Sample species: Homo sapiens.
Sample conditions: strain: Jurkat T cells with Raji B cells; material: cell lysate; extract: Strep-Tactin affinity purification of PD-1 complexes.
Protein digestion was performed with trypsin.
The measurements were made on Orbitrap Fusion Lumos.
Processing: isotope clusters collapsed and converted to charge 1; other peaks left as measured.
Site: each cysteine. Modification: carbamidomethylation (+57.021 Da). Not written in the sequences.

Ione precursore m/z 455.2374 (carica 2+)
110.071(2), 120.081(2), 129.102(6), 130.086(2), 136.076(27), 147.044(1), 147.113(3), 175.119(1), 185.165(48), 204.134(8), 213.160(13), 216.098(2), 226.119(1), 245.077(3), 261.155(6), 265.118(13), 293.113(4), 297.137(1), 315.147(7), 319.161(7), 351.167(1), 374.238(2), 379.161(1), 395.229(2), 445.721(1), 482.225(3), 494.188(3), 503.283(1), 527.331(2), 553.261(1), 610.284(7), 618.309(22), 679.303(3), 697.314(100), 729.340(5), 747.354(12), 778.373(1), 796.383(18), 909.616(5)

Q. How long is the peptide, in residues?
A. A total of 9 residues.

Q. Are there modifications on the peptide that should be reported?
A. No, nothing to report.

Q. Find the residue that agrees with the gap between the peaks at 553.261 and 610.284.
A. Measured gap 57.023 versus residue mass 57.021: a match to glycine (G).

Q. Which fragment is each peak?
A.
147.113	y1 +K
204.134	y2 +G
319.161	y3 +D
482.225	y4 +Y
553.261	y5 +A
610.284	y6 +G
697.314	y7 +S
796.383	y8 +V
213.160	b2 +IV
129.102	y1-H2O
130.086	y1-NH3
679.303	y7-H2O
778.373	y8-H2O
185.165	a2
216.098	internal SGA
379.161	internal SGAY
136.076	Y immonium

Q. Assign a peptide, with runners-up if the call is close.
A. IVSGAYDGK, 0.99

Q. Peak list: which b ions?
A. b2.

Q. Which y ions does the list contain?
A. y1, y2, y3, y4, y5, y6, y7 and y8.

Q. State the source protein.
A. F-box/WD repeat-containing protein 1A (BTRC, Q9Y297), residues 519 to 527; the same sequence is also encoded elsewhere (other genes: 1).

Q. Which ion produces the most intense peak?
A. It is y7 at m/z 697.314: the last 7 residues (SGAYDGK), charge 1+.